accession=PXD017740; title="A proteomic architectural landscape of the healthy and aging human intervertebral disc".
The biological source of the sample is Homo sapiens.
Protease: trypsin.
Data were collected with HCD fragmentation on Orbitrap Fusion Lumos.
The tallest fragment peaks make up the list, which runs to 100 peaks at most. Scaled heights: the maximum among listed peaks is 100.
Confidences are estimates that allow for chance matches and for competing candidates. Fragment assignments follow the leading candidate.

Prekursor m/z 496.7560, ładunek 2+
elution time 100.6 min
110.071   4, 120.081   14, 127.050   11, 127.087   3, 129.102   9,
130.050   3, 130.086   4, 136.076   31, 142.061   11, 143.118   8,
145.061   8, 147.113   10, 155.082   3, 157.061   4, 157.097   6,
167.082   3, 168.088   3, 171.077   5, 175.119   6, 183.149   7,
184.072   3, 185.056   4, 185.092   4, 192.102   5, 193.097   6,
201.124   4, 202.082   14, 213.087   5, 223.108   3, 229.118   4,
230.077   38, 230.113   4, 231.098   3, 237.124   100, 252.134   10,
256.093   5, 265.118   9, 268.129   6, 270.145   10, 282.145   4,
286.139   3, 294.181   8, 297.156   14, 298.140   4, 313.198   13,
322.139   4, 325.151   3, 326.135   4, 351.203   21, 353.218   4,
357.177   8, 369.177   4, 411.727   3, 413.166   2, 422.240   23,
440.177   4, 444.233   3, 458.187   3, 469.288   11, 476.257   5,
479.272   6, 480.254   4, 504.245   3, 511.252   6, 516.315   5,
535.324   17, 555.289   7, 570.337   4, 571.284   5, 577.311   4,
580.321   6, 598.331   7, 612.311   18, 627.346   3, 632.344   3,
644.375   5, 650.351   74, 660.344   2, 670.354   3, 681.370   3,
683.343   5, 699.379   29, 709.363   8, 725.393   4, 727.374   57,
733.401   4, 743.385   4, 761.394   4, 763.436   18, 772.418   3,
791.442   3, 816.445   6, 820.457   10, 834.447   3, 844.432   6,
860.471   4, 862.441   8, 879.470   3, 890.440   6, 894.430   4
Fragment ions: y1 +K = 147.113, y2 +F = 294.181, y3 +G = 351.203, y4 +A = 422.240, y5 +L = 535.324, y6 +D = 650.351, y7 +I = 763.436, y8 +G = 820.457, b2 +[Carbamidomethyl]-DG = 230.077, b4 +ID = 458.187, y1-H2O = 129.102, y1-NH3 = 130.086, y6-H2O = 632.344, b3-H2O = 325.151, b4-H2O = 440.177, a1 = 145.061, a2 = 202.082, internal-GID = 286.139, internal-DLAG = 357.177, immonium F = 120.081
First choice: [Carbamidomethyl]-DGIDLAGFK
Reliability: likely
Also possible: D[Carbamidomethyl]GIDLAGFK (long shot)
Too few site-determining ions to place the modification firmly.
Protein match: Collagen alpha-1(XIV) chain (COL14A1, Q05707); Taxon: Homo sapiens